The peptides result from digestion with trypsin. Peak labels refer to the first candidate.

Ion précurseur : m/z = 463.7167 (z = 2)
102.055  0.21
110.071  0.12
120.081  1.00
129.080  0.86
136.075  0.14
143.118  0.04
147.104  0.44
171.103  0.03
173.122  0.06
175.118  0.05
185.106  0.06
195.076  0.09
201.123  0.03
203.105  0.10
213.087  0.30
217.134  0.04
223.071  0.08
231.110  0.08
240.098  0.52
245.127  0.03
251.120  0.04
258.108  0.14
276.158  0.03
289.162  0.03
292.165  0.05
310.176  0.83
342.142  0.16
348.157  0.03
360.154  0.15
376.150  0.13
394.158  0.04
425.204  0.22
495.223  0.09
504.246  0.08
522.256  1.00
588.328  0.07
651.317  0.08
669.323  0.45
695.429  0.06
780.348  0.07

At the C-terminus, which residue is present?
Lysine, written K.

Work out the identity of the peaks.
310.18 is y2 +YK; 425.20 is y3 +D; 522.26 is y4 +P; 669.32 is y5 +F; 258.11 is b2 +EQ; 292.17 is y2-H2O; 504.25 is y4-H2O; 651.32 is y5-H2O; 240.10 is b2-H2O; 102.06 is a1; 213.09 is int PD; 217.13 is int FP-CO; 245.13 is int FP; 360.15 is int FPD; 376.15 is int PDY; 120.08 is F immonium; 136.08 is Y immonium

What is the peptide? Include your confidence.
EQFPDYK, probable

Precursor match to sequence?
The theoretical m/z is 463.7164, which gives an error of +0.8 ppm.

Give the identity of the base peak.
You are looking at y4 at m/z 522.256, which corresponds to the last 4 residues (PDYK), charge 1+.

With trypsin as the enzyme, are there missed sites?
Missed cleavages: none.

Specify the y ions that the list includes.
y2, y3, y4 and y5.